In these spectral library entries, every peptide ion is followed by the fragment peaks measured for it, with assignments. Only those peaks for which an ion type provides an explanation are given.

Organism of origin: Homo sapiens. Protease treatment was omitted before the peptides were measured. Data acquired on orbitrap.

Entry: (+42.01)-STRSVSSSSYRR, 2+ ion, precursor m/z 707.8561
1414.702 , 100 precursor
175.119 , 60 y1
1240.590 , 48 b11
1222.582 , 10 b11-18
1223.567 , 9 b11-17
136.076 , 7 imm. Y
1011.485 , 7 y9-17
921.428 , 7 b9
1056.498 , 7 a10
387.199 , 6 b3
825.384 , 6 y7-17
1084.489 , 6 b10
112.087 , 6 imm. R-17
660.326 , 5 b6
924.453 , 4 y8-17
893.432 , 4 a9
457.204 , 4 b4-17
157.109 , 3 y1-18
213.087 , 3 b2-18
834.394 , 3 b8
514.760 , 2 y9(2+)
738.351 , 2 y6-17
806.402 , 2 a8
729.351 , 2 b7-18
1028.510 , 2 y9
474.231 , 2 b4
747.363 , 2 b7
573.299 , 2 b5
903.421 , 1 b9-18
1010.499 , 1 y9-18
Estimated confidence: 99%

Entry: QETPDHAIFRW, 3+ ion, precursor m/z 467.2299
692.387 , 100 y5
110.071 , 89 imm. H
829.446 , 88 y6
621.350 , 60 y4
944.473 , 44 y7
508.267 , 43 y3
553.225 , 36 b5-18
1041.524 , 32 y8
120.081 , 31 imm. F
213.087 , 22 int(PD)
1023.516 , 14 y8-18
345.646 , 13 b6-18(2+)
341.146 , 13 b3-18
253.093 , 13 int(DH)
159.092 , 12 imm. W
209.103 , 11 int(HA)
241.082 , 11 b2-17
344.171 , 11 y2-17
350.146 , 10 int(PDH)
240.098 , 10 b2-18
230.114 , 8 a2
1142.574 , 6 y9
185.092 , 6 int(PD-28)
296.124 , 5 int(TPD-18)
926.460 , 5 y7-18
361.198 , 5 y2
205.097 , 5 y1
421.183 , 4 int(PDHA)
342.129 , 4 b3-17
225.098 , 4 int(DH-28)
491.241 , 4 y3-17
181.109 , 4 int(HA-28)
347.847 , 3 y8(3+)
157.134 , 3 int(AI-28)
488.299 , 3 int(AIFR)
381.165 , 3 b7-18(2+)
185.129 , 3 int(AI)
112.087 , 3 imm. R-17
314.135 , 3 int(TPD)
461.226 , 3 precursor-18(3+)
534.265 , 3 int(PDHAI)
304.177 , 2 int(FR)
258.109 , 2 b2
417.261 , 2 int(IFR)
Estimated confidence: 99%